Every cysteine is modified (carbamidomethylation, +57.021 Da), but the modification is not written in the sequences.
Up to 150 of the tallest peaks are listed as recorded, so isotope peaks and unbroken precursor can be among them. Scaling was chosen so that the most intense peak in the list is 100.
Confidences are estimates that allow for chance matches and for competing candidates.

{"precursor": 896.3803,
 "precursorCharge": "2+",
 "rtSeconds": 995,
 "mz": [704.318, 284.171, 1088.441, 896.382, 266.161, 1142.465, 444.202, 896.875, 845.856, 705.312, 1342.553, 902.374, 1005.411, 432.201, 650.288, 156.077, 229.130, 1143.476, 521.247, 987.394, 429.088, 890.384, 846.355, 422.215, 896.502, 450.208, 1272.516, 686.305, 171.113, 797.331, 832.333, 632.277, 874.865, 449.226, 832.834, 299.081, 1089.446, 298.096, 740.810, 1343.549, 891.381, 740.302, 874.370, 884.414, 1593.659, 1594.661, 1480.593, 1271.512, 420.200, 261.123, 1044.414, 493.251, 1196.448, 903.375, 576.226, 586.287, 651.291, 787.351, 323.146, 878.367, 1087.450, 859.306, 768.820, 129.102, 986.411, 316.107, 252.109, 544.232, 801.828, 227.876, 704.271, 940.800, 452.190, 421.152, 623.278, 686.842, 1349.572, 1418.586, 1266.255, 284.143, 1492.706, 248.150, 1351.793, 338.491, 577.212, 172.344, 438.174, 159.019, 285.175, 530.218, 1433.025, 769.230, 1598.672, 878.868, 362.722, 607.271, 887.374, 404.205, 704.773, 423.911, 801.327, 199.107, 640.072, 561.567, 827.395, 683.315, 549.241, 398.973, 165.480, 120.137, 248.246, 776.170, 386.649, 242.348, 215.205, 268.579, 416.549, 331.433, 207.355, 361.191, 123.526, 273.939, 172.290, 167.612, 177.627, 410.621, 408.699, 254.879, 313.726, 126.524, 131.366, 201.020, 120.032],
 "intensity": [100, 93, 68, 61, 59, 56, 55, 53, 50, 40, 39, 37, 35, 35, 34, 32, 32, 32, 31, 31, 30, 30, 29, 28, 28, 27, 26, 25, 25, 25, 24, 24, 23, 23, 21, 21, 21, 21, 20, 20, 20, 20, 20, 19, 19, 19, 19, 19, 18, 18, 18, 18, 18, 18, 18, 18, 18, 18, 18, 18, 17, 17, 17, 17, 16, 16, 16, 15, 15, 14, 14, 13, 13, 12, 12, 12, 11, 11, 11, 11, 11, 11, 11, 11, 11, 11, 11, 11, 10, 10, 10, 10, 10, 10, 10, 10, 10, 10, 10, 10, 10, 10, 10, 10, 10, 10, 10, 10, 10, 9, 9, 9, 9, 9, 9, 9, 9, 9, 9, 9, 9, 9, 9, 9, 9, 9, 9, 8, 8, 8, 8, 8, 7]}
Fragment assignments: 129.102: y1-18, 171.113: a2, 199.107: b2, 252.109: int GGH, 261.123: int PY, 266.161: y2-18, 284.171: y2, 285.175: y2 13C, 298.096: int CH, 323.146: int GGHA, 420.200: int PGGHA, 421.152: int PYC, 422.215: a5, 432.201: b5-18, 444.202: y3, 450.208: b5, 493.251: a6, 521.247: b6, 549.241: int PGGHAE, 607.271: y4, 632.277: b7-18, 650.288: b7, 651.291: b7 13C, 704.318: y5, 740.302: y12(2+), 740.810: y12(2+) 13C, 768.820: y13(2+), 787.351: b8, 797.331: y14(2+), 845.856: y15(2+), 846.355: y15(2+) 13C, 887.374: prec-18(2+), 890.384: y7, 891.381: y7 13C, 896.382: prec(2+), 896.875: prec(2+) 13C, 902.374: b9, 903.375: b9 13C, 987.394: y8-18, 1005.411: y8, 1088.441: b11, 1089.446: b11 13C, 1142.465: y9, 1143.476: y9 13C, 1271.512: y10, 1272.516: y10 13C, 1342.553: y11, 1343.549: y11 13C, 1593.659: y14, 1594.661: y14 13C
Best hit: TPGGHAEHDGQ[Deamidated]PYCHK (confidence 99%)
Precursor error: +1.7 ppm; Intensity explained: 57%; Protein's organism: Homo sapiens; Order not fixed by the main ion series: G10-Q11, H15-K16

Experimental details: The sample was taken from Homo sapiens. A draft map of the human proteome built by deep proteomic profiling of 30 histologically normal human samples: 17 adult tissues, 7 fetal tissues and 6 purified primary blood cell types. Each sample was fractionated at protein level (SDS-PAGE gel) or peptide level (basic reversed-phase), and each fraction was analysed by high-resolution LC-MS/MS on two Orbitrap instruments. Conditions of this sample: clinical group: histologically normal; time: adult; material: heart; extract: basic reversed-phase peptide fractionation; method: basic reversed-phase fractionation, LTQ Orbitrap Elite; fraction: 11. The spectra were recorded with HCD fragmentation.